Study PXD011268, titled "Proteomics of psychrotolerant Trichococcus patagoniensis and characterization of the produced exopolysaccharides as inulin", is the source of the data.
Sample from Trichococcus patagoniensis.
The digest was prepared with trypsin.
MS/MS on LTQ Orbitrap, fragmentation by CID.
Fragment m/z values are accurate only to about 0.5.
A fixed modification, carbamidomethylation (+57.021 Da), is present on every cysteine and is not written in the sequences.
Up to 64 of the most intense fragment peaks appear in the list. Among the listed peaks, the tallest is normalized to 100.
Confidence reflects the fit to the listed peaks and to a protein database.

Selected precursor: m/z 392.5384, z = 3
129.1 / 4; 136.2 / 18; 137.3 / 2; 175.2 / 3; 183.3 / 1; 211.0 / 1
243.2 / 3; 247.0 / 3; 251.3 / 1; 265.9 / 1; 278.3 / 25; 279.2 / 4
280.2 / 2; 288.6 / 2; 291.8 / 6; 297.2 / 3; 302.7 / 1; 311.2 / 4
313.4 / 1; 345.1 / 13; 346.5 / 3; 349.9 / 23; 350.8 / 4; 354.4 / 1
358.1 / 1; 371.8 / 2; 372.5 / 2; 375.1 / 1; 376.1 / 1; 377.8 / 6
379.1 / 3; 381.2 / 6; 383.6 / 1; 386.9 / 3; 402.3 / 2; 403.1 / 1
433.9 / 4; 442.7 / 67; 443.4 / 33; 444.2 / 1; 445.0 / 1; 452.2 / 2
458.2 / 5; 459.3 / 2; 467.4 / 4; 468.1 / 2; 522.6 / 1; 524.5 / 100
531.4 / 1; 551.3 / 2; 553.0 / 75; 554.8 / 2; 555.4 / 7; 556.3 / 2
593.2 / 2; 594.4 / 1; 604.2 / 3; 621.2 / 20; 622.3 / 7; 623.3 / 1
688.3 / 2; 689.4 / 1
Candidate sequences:
1) AGYPVHVYNR	very strong, 99%
Calculated mass: 1174.5883 Da | Precursor mass error: +4.3 ppm | Intensity explained: 60% | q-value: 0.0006 | Protein match: 3-hydroxyisobutyrate dehydrogenase (C8U37_10194, A0A2T5IR08) | Residues: 23-32 | Organism: Trichococcus patagoniensis | Stretches of unproven order: P4-V5, H6-N9
Annotation: 129.1 (b2); 136.2 (Imm-Y); 175.2 (y1); 345.1 (y5²⁺); 349.9 (y8³⁺); 442.7 (y7²⁺); 524.5 (y8²⁺); 553.0 (y9²⁺); 688.3 (y5)